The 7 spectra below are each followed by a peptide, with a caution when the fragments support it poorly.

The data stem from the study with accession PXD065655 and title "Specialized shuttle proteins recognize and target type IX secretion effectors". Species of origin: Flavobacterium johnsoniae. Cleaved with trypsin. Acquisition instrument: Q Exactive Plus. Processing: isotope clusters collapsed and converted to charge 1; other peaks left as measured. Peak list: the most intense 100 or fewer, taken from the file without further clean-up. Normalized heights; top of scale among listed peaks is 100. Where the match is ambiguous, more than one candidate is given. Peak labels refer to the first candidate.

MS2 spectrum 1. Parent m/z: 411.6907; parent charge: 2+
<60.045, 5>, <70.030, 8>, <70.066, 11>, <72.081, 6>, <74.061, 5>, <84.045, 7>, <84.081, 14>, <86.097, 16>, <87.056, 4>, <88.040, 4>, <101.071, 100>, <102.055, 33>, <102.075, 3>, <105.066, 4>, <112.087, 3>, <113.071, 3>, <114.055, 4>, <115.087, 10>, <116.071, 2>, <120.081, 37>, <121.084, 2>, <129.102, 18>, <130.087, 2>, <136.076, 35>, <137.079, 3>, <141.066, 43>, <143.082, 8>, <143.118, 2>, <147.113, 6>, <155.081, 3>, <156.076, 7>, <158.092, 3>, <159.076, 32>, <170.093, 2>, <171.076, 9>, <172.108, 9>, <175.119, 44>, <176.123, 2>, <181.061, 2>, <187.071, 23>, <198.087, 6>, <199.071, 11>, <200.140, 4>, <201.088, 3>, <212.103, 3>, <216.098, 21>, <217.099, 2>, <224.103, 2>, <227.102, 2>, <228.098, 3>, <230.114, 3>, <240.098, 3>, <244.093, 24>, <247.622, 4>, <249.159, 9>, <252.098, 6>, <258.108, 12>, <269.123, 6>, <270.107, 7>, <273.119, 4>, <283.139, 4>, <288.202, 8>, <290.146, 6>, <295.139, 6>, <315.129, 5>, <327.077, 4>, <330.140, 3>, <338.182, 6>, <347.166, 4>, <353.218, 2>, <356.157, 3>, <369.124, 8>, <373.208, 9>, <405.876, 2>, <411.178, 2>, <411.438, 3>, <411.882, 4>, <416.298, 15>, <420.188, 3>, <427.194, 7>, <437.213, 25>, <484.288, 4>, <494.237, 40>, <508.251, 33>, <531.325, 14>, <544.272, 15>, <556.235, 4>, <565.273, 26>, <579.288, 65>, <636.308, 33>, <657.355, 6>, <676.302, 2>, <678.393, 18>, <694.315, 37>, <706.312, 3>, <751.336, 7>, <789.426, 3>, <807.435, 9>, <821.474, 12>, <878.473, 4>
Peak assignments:
mz,ion
88.040,D immonium
101.071,a1+
102.075,a1+ 13C
112.087,R-NH3 immonium
120.081,F immonium
121.084,F immonium 13C
158.092,y1-NH3+
175.119,y1+
176.123,y1+ 13C
216.098,a2+
217.099,a2+ 13C
244.093,b2+
258.108,int. DAA
273.119,y2-NH3+
290.146,y2+
315.129,b3+
420.188,y3-NH3+
437.213,y3+
508.251,y4+
579.288,y5+
676.302,y6-H2O+
694.315,y6+
Sequence: (cam)-ADAAFDR (weak, 60%) or AD(cam)AAFDR (very weak, 10%)

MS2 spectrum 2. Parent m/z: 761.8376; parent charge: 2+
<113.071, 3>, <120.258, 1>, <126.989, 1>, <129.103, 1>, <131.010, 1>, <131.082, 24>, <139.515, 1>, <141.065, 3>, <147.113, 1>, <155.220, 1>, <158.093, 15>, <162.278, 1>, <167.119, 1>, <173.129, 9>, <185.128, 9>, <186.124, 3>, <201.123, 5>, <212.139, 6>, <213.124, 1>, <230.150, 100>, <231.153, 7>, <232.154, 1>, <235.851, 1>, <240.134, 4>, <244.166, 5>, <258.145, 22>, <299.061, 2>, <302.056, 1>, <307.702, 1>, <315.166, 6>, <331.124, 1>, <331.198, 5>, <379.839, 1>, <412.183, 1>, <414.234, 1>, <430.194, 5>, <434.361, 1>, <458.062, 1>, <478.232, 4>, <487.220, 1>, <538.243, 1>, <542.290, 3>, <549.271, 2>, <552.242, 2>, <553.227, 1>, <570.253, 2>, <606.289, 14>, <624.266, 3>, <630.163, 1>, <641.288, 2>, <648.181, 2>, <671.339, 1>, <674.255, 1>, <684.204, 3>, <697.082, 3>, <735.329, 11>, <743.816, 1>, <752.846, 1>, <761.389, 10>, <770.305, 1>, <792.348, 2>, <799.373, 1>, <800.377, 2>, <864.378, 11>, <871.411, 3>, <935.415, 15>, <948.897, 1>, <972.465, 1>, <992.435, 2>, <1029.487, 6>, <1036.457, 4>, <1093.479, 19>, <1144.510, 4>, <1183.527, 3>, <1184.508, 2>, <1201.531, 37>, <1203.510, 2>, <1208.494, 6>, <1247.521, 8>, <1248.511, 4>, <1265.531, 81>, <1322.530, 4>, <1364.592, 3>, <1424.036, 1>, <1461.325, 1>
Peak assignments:
mz,ion
129.103,y1-H2O+
131.082,a1+
147.113,y1+
230.150,a2+
231.153,a2+ 13C
232.154,a2+ 13C2
240.134,b2-H2O+
244.166,y2+
258.145,b2+
315.166,b3+
331.124,int. GDGT
331.198,y3+
412.183,b4-H2O+
414.234,y4-CH4SO+
430.194,b4+
478.232,y4+
487.220,b5+
538.243,y11-H2O++
542.290,y6-CH4SO+
549.271,y5+
570.253,b6-H2O+
606.289,y6+
624.266,y13-H2O++
641.288,b7-H2O+
671.339,y7-CH4SO+
735.329,y7+
800.377,y8-CH4SO+
864.378,y8+
871.411,y9-CH4SO+
935.415,y9+
972.465,y10-CH4SO+
1029.487,y11-CH4SO+
1036.457,y10+
1093.479,y11+
1144.510,y12-CH4SO+
1201.531,y13-CH4SO+
1247.521,y13-H2O+
1265.531,y13+
1364.592,y14+
Sequence: (cam)-TVGDGTAEEGAM(ox)SPK (weak, 50%)

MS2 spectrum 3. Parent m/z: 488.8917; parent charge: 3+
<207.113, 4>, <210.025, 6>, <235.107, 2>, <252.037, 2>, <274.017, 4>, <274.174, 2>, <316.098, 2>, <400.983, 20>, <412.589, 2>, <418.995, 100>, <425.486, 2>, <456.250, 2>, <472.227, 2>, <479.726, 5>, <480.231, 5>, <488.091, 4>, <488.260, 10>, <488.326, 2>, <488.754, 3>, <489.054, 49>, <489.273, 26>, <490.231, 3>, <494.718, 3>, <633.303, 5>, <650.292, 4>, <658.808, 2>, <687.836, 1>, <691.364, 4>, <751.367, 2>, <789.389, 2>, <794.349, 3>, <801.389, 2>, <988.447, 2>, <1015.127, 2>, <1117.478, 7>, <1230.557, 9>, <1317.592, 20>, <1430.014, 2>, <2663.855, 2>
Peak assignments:
mz,ion
207.113,a2+
235.107,b2+
494.718,y10++
650.292,y13-H2O++
794.349,y8+
988.447,y10+
1117.478,y11+
1230.557,y12+
1317.592,y13+
Sequence: FSIEGHTDSTGS(fo)AK (very weak, 10%) or FSIEGHTDS(fo)TGSAK (very weak, 10%) or FSIEGHT(fo)DSTGSAK (very weak, 5%) or FSIEGHTDST(fo)GSAK (very weak, 5%)

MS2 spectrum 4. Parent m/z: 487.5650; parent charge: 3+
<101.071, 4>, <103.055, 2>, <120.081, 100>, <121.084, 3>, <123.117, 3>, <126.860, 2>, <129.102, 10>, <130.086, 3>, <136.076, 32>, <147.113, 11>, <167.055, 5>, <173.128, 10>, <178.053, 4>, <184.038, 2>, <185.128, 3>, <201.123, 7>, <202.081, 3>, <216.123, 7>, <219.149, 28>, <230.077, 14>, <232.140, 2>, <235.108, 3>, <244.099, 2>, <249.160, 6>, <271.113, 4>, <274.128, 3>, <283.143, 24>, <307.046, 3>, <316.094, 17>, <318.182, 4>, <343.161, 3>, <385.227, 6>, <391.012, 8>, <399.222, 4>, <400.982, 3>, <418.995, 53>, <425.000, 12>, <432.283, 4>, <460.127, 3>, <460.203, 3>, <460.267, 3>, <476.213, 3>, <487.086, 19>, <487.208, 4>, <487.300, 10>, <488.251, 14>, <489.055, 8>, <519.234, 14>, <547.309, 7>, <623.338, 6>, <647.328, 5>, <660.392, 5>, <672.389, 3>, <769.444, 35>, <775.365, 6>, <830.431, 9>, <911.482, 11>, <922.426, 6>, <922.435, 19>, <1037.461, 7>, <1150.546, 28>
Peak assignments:
mz,ion
120.081,F immonium
121.084,F immonium 13C
136.076,Y immonium
232.140,y2+
283.143,a2+
519.234,y8++
775.365,y6+
922.435,y7+
1037.461,y8+
1150.546,y9+
Sequence: FYIDFENKD(cam)GR (weak, 40%) or FYIDFE(cam)NKDGR (very weak, 25%) or FYIDFENK(cam)DGR (very weak, 10%)

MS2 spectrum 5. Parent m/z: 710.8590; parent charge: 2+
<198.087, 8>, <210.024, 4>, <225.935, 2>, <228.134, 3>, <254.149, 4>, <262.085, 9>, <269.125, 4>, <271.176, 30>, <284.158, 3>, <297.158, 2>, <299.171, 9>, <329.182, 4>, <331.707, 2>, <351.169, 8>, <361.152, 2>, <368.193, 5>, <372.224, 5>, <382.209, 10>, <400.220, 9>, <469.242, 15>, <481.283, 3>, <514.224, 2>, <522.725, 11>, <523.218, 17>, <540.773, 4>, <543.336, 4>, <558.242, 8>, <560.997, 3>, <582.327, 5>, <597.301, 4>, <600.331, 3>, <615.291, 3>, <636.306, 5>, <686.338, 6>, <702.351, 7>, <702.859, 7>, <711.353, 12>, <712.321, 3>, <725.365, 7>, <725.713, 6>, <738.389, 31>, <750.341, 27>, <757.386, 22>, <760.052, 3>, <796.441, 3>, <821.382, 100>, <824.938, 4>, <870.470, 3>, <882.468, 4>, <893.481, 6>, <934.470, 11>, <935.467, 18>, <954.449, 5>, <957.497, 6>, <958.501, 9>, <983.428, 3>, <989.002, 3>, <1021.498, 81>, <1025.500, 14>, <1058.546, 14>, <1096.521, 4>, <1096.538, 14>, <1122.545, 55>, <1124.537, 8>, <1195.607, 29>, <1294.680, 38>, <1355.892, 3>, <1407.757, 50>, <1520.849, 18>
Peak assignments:
mz,ion
228.134,int. NL
271.176,a4+
299.171,b4+
329.182,int. GGLT
351.169,y3+
372.224,a5+
382.209,b5-H2O+
400.220,b5+
469.242,b6-H2O+
523.218,y4+
582.327,b7-H2O+
600.331,b7+
636.306,y5+
702.351,precursor-NH3++
702.859,precursor-NH3++ 13C
750.341,y6+
757.386,y7-CH4SO+
821.382,y7+
870.470,y8-CH4SO+
934.470,y8+
957.497,y9-CH4SO+
1021.498,y9+
1058.546,y10-CH4SO+
1122.545,y10+
Sequence: AGGLTSIANLD(cam)GM(ox)K (moderate, 75%)

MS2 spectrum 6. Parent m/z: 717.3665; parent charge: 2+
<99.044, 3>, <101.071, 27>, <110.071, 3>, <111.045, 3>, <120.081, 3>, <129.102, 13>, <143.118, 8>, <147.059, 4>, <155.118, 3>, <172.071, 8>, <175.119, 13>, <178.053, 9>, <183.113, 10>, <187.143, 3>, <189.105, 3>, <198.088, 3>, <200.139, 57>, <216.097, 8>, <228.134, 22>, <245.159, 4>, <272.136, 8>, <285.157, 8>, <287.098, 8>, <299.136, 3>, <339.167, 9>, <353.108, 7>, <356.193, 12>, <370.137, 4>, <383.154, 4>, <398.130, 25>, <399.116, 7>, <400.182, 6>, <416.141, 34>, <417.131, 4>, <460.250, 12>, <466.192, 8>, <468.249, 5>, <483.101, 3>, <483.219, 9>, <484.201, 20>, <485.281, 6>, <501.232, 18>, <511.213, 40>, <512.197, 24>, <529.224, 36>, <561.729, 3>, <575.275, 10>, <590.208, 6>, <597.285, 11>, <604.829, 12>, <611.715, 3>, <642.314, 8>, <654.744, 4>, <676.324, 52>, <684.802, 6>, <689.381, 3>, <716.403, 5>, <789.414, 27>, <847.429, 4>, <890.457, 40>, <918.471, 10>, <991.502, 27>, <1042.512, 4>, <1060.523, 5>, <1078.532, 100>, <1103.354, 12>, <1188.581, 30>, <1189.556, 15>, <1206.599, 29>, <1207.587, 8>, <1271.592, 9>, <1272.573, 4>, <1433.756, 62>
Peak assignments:
mz,ion
101.071,Q immonium
175.119,y1+
198.088,int. QS-H2O
200.139,a2+
216.097,int. QS
228.134,b2+
339.167,b3-NH3+
356.193,b3+
460.250,y3+
575.275,y4+
676.324,y5+
789.414,y6+
890.457,y7+
991.502,y8+
1060.523,y9-H2O+
1078.532,y9+
1188.581,y10-H2O+
1189.556,y10-NH3+
1206.599,y10+
Sequence: NLQSTTITDE(cam)VR (moderate, 70%)

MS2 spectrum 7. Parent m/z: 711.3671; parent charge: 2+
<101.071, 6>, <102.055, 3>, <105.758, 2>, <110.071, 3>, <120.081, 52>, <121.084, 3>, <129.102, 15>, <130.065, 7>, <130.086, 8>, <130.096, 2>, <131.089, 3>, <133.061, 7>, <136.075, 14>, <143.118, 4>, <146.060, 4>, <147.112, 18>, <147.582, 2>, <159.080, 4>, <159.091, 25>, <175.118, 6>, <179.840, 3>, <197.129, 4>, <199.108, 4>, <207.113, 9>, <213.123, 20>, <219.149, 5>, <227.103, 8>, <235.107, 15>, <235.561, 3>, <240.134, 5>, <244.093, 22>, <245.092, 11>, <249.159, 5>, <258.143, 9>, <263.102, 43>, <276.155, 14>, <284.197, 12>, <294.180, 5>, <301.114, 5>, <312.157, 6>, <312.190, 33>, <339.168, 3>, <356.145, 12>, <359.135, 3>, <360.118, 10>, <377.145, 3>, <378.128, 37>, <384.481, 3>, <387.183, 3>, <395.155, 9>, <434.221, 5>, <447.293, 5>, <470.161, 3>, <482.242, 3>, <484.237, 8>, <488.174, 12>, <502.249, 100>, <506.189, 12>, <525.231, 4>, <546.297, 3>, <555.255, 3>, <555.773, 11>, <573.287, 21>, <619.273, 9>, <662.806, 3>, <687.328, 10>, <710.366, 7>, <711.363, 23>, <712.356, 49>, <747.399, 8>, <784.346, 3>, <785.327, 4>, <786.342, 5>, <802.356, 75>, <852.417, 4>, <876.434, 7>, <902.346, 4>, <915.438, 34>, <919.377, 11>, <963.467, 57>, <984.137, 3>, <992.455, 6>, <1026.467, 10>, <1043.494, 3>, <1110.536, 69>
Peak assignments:
mz,ion
102.055,E immonium
120.081,F immonium
121.084,F immonium 13C
129.102,y1-H2O+
130.086,y1-NH3+
147.112,y1+
213.123,b2+
284.197,a3+
294.180,b3-H2O+
301.114,int. NAD
312.190,b3+
447.293,y4+
482.242,y9++
546.297,b5+
555.773,y10++
711.363,precursor++
747.399,y7+
876.434,y8+
963.467,y9+
1110.536,y10+
Sequence: (fo)-IAVFSENADTAKK (moderate, 70%)